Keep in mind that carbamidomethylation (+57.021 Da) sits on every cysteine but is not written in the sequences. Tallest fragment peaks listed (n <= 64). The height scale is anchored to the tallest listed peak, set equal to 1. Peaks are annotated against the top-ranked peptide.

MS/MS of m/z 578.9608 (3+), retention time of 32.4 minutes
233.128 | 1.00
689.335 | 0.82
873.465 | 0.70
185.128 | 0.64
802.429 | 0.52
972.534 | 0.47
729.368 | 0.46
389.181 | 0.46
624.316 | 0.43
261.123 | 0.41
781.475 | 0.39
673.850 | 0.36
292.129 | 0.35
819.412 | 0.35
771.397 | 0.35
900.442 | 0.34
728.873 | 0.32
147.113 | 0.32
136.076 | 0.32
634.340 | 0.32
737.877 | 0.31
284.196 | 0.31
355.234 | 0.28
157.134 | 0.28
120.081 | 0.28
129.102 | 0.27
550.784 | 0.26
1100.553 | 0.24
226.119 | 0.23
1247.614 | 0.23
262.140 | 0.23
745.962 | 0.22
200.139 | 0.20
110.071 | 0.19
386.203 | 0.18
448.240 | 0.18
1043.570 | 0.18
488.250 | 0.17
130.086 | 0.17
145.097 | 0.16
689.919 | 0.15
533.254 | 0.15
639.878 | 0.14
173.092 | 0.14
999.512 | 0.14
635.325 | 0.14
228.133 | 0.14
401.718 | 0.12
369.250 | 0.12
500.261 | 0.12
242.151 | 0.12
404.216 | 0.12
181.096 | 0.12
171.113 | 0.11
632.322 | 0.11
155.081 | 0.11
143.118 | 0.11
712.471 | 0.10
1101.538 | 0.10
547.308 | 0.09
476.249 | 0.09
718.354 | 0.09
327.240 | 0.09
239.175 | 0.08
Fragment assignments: a2 at 233.128; y13-NH3++ at 729.368; b3 at 389.181; y11++ at 624.316; b2 at 261.123; y12++ at 673.850; int. YQ at 292.129; y14++ at 819.412; y7 at 771.397; y8 at 900.442; y1 at 147.113; imm(Y) at 136.076; y6 at 634.340; y13++ at 737.877; imm(F) at 120.081; y1-H2O at 129.102; y10++ at 550.784; y10 at 1100.553; y11 at 1247.614; y2 at 262.140; int. QV-CO at 200.139; imm(H) at 110.071; y7++ at 386.203; y4 at 448.240; b4 at 488.250; y1-NH3 at 130.086; y9 at 999.512; b5 at 635.325; int. QV at 228.133; y9++ at 500.261; b9 at 1101.538; y5 at 547.308; int. QVFT at 476.249; b6-H2O at 718.354
Sequences that fit: {"PYQVFTVEHSVSVDK": "99%"}
PTMs: none; Calculated monoisotopic mass: 1733.8625 Da; Precursor error: -1.1 ppm; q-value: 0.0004; Precursor neutral mass: 1733.861 Da; Cleavage: one end was not made by the enzyme; Residues whose order the peaks leave open: S12-V13

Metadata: Recorded for this sample: run type: standard; material: synthetic tryptic peptide pool. Measured on Orbitrap Fusion ETD (HCD). These are synthetic peptides, not a digest.